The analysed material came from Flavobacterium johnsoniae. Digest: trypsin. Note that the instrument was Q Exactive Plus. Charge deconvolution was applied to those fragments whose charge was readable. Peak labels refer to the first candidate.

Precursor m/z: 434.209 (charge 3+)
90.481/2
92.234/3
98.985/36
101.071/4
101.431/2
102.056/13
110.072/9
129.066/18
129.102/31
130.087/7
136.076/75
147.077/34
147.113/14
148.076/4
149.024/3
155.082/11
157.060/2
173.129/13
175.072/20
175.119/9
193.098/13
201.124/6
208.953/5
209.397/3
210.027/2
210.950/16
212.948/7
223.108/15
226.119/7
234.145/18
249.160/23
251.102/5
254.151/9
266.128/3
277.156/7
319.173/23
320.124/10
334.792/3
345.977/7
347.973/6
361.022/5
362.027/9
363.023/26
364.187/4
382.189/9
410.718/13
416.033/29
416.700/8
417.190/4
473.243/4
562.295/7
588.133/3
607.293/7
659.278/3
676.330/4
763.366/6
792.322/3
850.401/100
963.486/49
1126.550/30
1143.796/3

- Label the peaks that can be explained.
  175.12: y1
319.17: y3
562.30: y5
763.37: y7
382.19: y7++
850.40: y8
963.49: y9
1126.55: y10
607.29: y11++
175.07: b2
416.70: y8-H2O++
417.19: y8-NH3++
473.24: y9-H2O++
157.06: b2-H2O
320.12: b3-H2O
147.08: a2
173.13: LS-CO internal
201.12: LS internal
223.11: SY-CO internal
249.16: YL-CO internal
251.10: SY internal
277.16: YL internal
364.19: SYL internal
136.08: immonium Y

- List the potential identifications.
  1. SSYLSSNKDGSR | 0.99

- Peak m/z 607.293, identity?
  Identity of m/z 607.293: y11++ - the last 11 residues (SYLSSNKDGSR), charge 2+.

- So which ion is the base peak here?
  What appears at m/z 850.401 is y8, namely the last 8 residues (SSNKDGSR), charge 1+.

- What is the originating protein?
  T9SS C-terminal target domain-containing protein (SAMN05444388_104392, A0A1M5N246), residues 260 to 271.